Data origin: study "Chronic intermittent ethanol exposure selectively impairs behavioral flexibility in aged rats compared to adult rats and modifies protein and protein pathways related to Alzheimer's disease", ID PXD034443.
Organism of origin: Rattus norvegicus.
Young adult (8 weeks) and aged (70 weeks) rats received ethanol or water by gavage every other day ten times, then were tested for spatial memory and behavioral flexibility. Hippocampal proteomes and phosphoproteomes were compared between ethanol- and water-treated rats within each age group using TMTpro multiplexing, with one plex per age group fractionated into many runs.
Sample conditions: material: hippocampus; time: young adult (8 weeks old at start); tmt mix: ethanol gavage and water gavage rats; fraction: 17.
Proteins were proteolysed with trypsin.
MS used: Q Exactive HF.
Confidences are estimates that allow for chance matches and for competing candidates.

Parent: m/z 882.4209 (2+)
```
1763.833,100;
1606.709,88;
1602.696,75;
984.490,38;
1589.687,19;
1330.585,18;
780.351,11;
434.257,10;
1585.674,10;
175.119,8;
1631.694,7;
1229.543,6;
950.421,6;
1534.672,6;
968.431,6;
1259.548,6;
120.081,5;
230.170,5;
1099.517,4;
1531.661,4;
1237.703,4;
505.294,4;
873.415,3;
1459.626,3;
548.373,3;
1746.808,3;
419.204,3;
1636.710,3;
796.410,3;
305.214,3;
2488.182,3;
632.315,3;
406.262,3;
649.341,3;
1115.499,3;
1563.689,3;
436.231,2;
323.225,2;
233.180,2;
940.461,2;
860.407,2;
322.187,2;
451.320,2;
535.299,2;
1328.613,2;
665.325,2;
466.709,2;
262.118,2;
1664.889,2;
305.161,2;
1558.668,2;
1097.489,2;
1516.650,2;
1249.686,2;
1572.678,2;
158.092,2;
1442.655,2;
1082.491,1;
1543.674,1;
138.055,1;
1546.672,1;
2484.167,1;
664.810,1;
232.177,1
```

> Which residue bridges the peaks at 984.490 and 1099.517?
With a residue mass of 115.027, aspartate (D) matches the gap of 115.027.

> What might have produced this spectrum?
1) [+304.2071]-EAC[+57.0215]DTSFNVNFR, 0.99

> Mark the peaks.
ion	m/z
imm F	120.081
y1-NH3	158.092
y1	175.119
y2-NH3	305.161
whole tag	305.214
y2	322.187
a1	406.262
y3-NH3	419.204
b1	434.257
y3	436.231
b2	505.294
y4	535.299
y5-NH3	632.315
y5	649.341
b3	665.325
b4	780.351
y6	796.410
parent-H2O(2+)	873.415
b6-H2O	950.421
b6	968.431
y8	984.490
y9-NH3	1082.491
b7-H2O	1097.489
y9	1099.517
b7	1115.499
b8	1229.543
y10	1259.548
b9	1328.613
y11	1330.585
b10	1442.655
parent	1763.833

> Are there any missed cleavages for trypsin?
None present.

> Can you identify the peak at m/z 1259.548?
That's y10 at m/z 1259.548, in other words the last 10 residues (CDTSFNVNFR), charge 1+.